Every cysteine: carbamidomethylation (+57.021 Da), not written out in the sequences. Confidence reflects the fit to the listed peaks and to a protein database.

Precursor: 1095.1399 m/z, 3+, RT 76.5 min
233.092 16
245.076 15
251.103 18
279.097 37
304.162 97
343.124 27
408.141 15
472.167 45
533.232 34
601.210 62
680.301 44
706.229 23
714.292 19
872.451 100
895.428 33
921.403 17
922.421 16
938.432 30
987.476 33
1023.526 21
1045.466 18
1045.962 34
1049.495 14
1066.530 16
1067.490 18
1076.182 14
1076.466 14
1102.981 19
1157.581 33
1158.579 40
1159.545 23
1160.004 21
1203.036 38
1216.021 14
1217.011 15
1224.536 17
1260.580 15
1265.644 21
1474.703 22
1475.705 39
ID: no confident match
Observed mass: 3282.398 Da

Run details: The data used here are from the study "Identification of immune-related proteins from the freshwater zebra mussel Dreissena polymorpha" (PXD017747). Derived from Dreissena polymorpha. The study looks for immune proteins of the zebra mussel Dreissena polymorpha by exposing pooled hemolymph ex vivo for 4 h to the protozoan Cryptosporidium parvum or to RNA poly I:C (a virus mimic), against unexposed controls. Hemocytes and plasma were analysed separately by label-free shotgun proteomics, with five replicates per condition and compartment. Proteins were digested with trypsin. Instrument = Q Exactive HF.